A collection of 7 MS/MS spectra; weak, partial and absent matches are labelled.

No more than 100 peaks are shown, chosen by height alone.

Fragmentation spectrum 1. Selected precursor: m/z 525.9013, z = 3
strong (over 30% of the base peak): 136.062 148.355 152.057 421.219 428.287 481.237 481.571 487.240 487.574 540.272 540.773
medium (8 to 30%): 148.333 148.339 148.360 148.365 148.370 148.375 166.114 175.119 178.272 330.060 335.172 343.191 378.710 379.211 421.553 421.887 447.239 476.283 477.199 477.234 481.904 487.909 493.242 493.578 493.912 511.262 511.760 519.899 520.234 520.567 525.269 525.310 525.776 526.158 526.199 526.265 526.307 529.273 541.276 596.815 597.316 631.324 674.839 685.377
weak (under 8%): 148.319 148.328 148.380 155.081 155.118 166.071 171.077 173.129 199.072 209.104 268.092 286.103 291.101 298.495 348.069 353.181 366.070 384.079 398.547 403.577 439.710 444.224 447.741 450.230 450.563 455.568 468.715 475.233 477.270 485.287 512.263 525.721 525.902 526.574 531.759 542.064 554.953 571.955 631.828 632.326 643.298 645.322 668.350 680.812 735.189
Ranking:
1) ESS[Phospho]IGEHAPGAERR - fairly high, 85%
2) ES[Phospho]SIGEHAPGAERR - very low, 10%
Same sequence; the site is what is uncertain.
Modifications: phosphorylation on S3 | Matched intensity: 31%
Interpreted peaks for the first candidate:
mz,ion
166.114,y2(2+)
175.119,y1
199.072,b2-H2O
286.103,b3-H3PO4
343.191,y6(2+)
366.070,b3-H2O
378.710,y7(2+)
379.211,y7(2+) iso1
384.079,b3
447.239,y8(2+)
447.741,y8(2+) iso1
493.242,p-H3PO4(3+)
493.578,p-H3PO4(3+) iso1
493.912,p-H3PO4(3+) iso2
511.262,internal-PGAER
511.760,y9(2+)
512.263,y9(2+) iso1
519.899,p-H2O(3+)
520.234,p-H2O(3+) iso1
520.567,p-H2O(3+) iso2
525.902,p(3+)
531.759,y10-NH3(2+)
540.272,y10(2+)
540.773,y10(2+) iso1
541.276,y10(2+) iso2
596.815,y11(2+)
597.316,y11(2+) iso1
631.324,y12-H3PO4(2+)
631.828,y12-H3PO4(2+) iso1
632.326,y12-H3PO4(2+) iso2
668.350,y6-NH3
674.839,y13-H3PO4(2+)
685.377,y6

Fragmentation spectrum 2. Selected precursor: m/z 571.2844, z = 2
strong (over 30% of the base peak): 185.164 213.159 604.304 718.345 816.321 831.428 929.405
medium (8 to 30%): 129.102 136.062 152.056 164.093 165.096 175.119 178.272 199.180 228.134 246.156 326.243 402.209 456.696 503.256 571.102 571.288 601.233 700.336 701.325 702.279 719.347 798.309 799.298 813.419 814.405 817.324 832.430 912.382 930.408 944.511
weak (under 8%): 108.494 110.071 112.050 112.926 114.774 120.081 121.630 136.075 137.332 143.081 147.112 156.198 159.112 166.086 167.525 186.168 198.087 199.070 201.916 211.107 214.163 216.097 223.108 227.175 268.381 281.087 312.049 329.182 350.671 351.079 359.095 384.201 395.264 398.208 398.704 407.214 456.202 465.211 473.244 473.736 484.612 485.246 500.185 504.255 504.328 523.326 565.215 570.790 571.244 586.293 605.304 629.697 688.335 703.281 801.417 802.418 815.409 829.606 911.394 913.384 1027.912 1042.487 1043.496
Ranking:
1) VLLNTTSS[Phospho]AR - medium, 65%
2) VLLNTTS[Phospho]SAR - very low, 35%
Same sequence; the site is what is uncertain.
Interpreted peaks for the first candidate:
mz,ion
175.119,y1
185.164,a2
186.168,a2 iso1
198.087,internal-NT-H2O
199.180,internal-LL-CO
213.159,b2
214.163,b2 iso1
216.097,internal-NT
227.175,internal-LL
228.134,internal-LN
246.156,y2
326.243,b3
329.182,internal-LNT
402.209,y4-H3PO4
456.202,y8-H2O(2+)
456.696,y8-NH3(2+)
465.211,y8(2+)
500.185,y4
503.256,y5-H3PO4
504.255,y5-H3PO4 iso1
523.326,b5-H2O
571.288,p(2+)
601.233,y5
604.304,y6-H3PO4
605.304,y6-H3PO4 iso1
702.279,y6
703.281,y6 iso1
718.345,y7-H3PO4
719.347,y7-H3PO4 iso1
798.309,y7-H2O
799.298,y7-NH3
816.321,y7
817.324,y7 iso1
831.428,y8-H3PO4
832.430,y8-H3PO4 iso1
911.394,y8-H2O
912.382,y8-NH3
913.384,y8-NH3 iso1
929.405,y8
930.408,y8 iso1
944.511,y9-H3PO4
1042.487,y9
1043.496,y9 iso1

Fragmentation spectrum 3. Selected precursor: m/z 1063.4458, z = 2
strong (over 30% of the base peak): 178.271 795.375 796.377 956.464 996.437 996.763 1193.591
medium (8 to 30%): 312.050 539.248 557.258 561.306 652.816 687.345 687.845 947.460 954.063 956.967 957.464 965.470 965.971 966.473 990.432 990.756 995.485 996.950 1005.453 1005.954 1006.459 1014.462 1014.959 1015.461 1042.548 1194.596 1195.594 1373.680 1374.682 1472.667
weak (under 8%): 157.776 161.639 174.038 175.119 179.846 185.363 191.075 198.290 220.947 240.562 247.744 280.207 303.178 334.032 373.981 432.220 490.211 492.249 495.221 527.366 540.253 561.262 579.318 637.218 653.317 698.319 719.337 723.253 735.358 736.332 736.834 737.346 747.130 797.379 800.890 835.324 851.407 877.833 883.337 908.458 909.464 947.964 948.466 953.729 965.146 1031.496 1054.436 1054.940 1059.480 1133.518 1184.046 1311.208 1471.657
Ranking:
1) ES[Phospho]ISGTPT[Phospho]PTSIPHEEQR - medium, 70%
2) ESIS[Phospho]GTPT[Phospho]PTSIPHEEQR - very low, 20%
Same sequence; the site is what is uncertain.
Interpreted peaks for the first candidate:
mz,ion
175.119,y1
303.178,y2
432.220,y3
557.258,b6-H3PO4
561.262,y4
637.218,b6-H2O
687.345,y12-H3PO4(2+)
687.845,y12-H3PO4(2+) iso1
698.319,y5
736.332,y12(2+)
736.834,y12(2+) iso1
737.346,y12(2+) iso2
795.375,y6
796.377,y6 iso1
797.379,y6 iso2
835.324,b8-H3PO4
908.458,y7
909.464,y7 iso1
995.485,y8
1014.462,p-H3PO4(2+)
1014.959,p-H3PO4(2+) iso1
1015.461,p-H3PO4(2+) iso2
1054.436,p-H2O(2+)
1054.940,p-H2O(2+) iso1
1193.591,y10
1194.596,y10 iso1
1195.594,y10 iso2
1373.680,y12-H3PO4
1374.682,y12-H3PO4 iso1
1471.657,y12
1472.667,y12 iso1

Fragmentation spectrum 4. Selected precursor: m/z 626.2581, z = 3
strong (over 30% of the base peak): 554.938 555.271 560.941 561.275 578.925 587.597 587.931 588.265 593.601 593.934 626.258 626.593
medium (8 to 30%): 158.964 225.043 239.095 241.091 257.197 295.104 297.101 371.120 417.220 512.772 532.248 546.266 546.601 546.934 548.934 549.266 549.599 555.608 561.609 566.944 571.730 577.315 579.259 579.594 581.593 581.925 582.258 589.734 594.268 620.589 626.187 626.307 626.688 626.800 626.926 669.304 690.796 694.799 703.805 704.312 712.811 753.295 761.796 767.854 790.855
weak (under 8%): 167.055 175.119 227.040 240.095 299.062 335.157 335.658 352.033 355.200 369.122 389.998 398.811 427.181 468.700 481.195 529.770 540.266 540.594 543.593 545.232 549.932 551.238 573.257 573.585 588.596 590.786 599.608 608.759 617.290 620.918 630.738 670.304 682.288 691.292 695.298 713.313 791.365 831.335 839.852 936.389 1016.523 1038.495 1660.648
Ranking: none found

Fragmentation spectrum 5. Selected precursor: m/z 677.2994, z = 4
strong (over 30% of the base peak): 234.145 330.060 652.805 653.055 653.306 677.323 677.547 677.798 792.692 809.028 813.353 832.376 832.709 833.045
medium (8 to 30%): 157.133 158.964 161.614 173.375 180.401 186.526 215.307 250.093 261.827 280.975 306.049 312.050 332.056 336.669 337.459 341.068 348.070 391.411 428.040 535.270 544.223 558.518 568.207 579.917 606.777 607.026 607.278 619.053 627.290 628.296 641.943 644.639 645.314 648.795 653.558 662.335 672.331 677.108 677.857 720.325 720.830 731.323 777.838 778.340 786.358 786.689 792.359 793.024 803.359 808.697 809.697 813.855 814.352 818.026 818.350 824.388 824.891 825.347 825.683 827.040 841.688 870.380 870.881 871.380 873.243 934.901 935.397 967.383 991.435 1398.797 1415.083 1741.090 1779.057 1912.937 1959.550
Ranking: not identified

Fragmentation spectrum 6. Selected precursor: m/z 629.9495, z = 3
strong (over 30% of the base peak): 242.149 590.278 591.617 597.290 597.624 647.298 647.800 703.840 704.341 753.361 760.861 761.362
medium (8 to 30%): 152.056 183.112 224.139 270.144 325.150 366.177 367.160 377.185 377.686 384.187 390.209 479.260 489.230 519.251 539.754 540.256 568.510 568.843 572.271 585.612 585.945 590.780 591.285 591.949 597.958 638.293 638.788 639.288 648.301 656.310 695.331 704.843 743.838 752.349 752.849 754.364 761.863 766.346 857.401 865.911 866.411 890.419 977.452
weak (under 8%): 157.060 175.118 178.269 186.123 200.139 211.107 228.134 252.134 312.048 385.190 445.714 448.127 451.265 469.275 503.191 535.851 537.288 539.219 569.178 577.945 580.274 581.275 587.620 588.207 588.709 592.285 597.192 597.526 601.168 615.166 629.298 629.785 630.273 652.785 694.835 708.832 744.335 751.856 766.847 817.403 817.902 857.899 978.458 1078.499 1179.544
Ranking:
1) S[Phospho]SLNLNTTSHPHEASGR - low, 55%
2) SS[Phospho]LNLNTTSHPHEASGR - low, 45%
Same sequence; the site is what is uncertain.
Interpreted peaks for the first candidate:
mz,ion
157.060,b2-H3PO4
175.118,y1
200.139,internal-LN-CO
228.134,internal-LN
270.144,b3-H3PO4
377.185,y7(2+)
377.686,y7(2+) iso1
384.187,b4-H3PO4
385.190,b4-H3PO4 iso1
390.209,y4
445.714,y8(2+)
489.230,y9(2+)
519.251,y5
539.754,y10(2+)
540.256,y10(2+) iso1
581.275,y11-H2O(2+)
590.278,y11(2+)
590.780,y11(2+) iso1
591.285,y11(2+) iso2
597.290,p-H3PO4(3+)
597.624,p-H3PO4(3+) iso1
597.958,p-H3PO4(3+) iso2
638.293,y6-H2O
638.788,y12-NH3(2+)
639.288,y12-NH3(2+) iso1
647.298,y12(2+)
647.800,y12(2+) iso1
648.301,y12(2+) iso2
656.310,y6
694.835,y13-H2O(2+)
695.331,y13-NH3(2+)
703.840,y13(2+)
704.341,y13(2+) iso1
704.843,y13(2+) iso2
751.856,y14-H2O(2+)
752.349,y14-NH3(2+)
752.849,y14-NH3(2+) iso1
753.361,y7
754.364,y7 iso1
760.861,y14(2+)
761.362,y14(2+) iso1
761.863,y14(2+) iso2
817.403,y15(2+)
817.902,y15(2+) iso1
890.419,y8
977.452,y9
978.458,y9 iso1
1078.499,y10
1179.544,y11

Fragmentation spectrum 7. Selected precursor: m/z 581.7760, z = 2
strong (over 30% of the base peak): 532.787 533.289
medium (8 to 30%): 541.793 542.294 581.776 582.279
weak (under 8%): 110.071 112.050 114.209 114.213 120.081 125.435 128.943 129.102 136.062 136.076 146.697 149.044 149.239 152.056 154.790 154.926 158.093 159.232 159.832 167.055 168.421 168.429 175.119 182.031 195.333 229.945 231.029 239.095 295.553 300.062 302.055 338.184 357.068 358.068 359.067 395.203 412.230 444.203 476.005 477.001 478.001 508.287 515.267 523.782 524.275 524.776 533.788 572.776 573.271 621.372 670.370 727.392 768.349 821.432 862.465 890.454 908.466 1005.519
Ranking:
1) RSMS[Phospho]LLGYR - low, 55%
2) RS[Phospho]MSLLGYR - low, 40%
Same sequence; the site is what is uncertain.
Interpreted peaks for the first candidate:
mz,ion
136.076,imm Y
158.093,y1-NH3
175.119,y1
338.184,y2
395.203,y3
444.203,b4-H3PO4
508.287,y4
532.787,p-H3PO4(2+)
533.289,p-H3PO4(2+) iso1
533.788,p-H3PO4(2+) iso2
572.776,p-H2O(2+)
573.271,p-NH3(2+)
581.776,p(2+)
582.279,p(2+) iso1
621.372,y5
670.370,b6-H3PO4
727.392,b7-H3PO4
768.349,b6
821.432,y7-H3PO4
890.454,b8-H3PO4
908.466,y8-H3PO4

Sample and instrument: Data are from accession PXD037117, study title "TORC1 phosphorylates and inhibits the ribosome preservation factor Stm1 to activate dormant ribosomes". Organisms in this study: Saccharomyces cerevisiae and Homo sapiens. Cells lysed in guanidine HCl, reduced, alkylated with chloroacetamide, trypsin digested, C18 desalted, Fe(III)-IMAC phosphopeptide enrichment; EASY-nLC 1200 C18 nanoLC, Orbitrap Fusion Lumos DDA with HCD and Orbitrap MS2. Instrument | Orbitrap Fusion Lumos.